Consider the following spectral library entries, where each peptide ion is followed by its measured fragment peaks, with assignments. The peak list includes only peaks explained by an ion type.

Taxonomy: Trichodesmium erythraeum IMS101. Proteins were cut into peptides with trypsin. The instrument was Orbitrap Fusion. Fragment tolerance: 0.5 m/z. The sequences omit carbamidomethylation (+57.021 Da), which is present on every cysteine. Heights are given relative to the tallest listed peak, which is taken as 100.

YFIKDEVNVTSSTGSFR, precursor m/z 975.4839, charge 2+
175.19   12 <y1+>
283.16   100 <a2+>
311.08   92 <b2+>
424.11   13 <b3+>
466.21   11 <y4+>
567.29   9 <y5+>
654.32   19 <y6+>
667.32   16 <b5+>
741.31   43 <y7+>
742.41   12 <y7+ 13C>
763.83   21 <y14++>
796.39   15 <b6+>
820.35   16 <y15++>
825.44   9 <y8-NH3+>
842.39   84 <y8+>
843.38   49 <y8+ 13C>
941.45   39 <y9+>
942.48   22 <y9+ 13C>
1055.51   98 <y10+>
1056.49   72 <y10+ 13C>
1154.52   52 <y11+>
1266.58   10 <y12-NH3+>
1283.60   42 <y12+>
1381.65   13 <y13-NH3+>
1398.58   81 <y13+>
1399.63   77 <y13+ 13C>
1526.73   37 <y14+>
1527.67   40 <y14+ 13C>
Estimated probability: 99%

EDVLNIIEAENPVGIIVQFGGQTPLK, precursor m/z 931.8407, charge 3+
245.13   53 <b2+>
339.23   46 <y3-H2O+>
344.14   71 <b3+>
357.27   87 <y3+>
457.21   46 <b4+>
458.24   52 <y4+>
571.22   45 <b5+>
684.33   66 <b6+>
700.31   100 <y7+>
777.32   57 <y15++>
847.38   79 <y8+>
975.50   94 <y9+>
976.48   35 <y9+ 13C>
997.44   38 <b9+>
1074.54   66 <y10+>
1187.69   66 <y11+>
1240.68   52 <b11+>
1241.48   48 <b11+ 13C>
Estimated probability: 99%

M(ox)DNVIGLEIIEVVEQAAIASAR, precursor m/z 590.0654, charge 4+
157.13   28 <y1-H2O+>
333.28   19 <y3+>
404.17   62 <y4+>
405.17   23 <y4+ 13C>
476.17   21 <b4+>
517.26   100 <y5+>
518.30   34 <y5+ 13C>
557.94   21 <y11++ or b10++>
572.16   27 <b5-NH3+>
659.38   18 <y7+>
759.30   15 <b7+>
787.29   16 <y8+>
888.25   22 <b8+>
916.46   14 <y9+>
1015.58   16 <y10+>
Estimated probability: 99%

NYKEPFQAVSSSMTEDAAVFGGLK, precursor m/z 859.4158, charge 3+
129.14   23 <y1-H2O+>
136.11   18 <imm Y>
250.17   44 <a2+>
278.13   17 <b2+>
317.25   17 <y3+>
374.25   61 <y4+>
375.25   21 <y4+ 13C>
454.23   27 <b7++>
489.76   28 <b8++>
517.27   18 <b4-H2O+>
521.32   100 <y5+>
522.28   43 <y5+ 13C>
535.29   34 <b4+>
536.21   15 <b4+ 13C>
620.39   47 <y6+>
621.39   25 <y6+ 13C>
691.40   42 <y7+>
692.37   19 <y7+ 13C>
762.43   56 <y8+>
763.43   35 <y8+ 13C>
779.31   28 <b6+>
780.36   16 <b6+ 13C>
877.45   53 <y9+>
878.49   34 <y9+ 13C>
907.40   18 <b7+>
961.40   17 <b8-NH3+>
978.44   39 <b8+>
1006.47   46 <y10+>
1007.46   30 <y10+ 13C>
1077.56   12 <b9+>
1107.52   76 <y11+>
1108.52   53 <y11+ 13C>
1238.51   21 <y12+>
1325.59   13 <y13+>
1499.62   18 <y15+>
Estimated probability: 99%